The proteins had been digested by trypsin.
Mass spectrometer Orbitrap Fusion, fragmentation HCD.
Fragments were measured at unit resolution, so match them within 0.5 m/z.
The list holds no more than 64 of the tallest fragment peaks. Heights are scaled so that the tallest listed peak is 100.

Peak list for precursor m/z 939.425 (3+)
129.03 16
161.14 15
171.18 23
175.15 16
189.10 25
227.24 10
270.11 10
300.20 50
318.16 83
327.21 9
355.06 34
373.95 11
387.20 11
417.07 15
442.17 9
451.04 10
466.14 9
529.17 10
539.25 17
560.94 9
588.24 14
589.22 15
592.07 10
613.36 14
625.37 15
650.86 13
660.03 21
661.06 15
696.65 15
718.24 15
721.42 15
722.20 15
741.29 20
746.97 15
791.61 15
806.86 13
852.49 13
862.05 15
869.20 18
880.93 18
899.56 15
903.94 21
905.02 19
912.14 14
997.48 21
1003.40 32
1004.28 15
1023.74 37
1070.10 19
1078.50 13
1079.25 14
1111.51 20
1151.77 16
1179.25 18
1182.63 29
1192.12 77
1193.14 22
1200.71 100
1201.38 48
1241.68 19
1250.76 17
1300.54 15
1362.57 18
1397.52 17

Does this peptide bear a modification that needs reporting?
No modification to report.

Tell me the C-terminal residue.
Lysine (K)

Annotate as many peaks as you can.
y22++ 1200.71 | y3 or b3 318.16 | y3-H2O 300.20 | y19++ 1023.74 | y11 1182.63 | b2 189.10 | b2-H2O 171.18 | y9 997.48 | y10 1111.51 | b10++ 539.25 | y13 1397.52 | b6-H2O 625.37 | a2 161.14 | y16-H2O++ 862.05 | b4 417.07 | y20-H2O++ 1078.50 | y6++ 327.21

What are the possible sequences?
- TSEVPEQPAHDEVNTANQESSTFGNK (98%)

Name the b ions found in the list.
b2, b4 and b10.

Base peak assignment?
The ion y22++ gives the peak at m/z 1200.71; it corresponds to the last 22 residues (PEQPAHDEVNTANQESSTFGNK), charge 2+.

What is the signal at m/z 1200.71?
The ion y22++ gives the peak at m/z 1200.71; it corresponds to the last 22 residues (PEQPAHDEVNTANQESSTFGNK), charge 2+.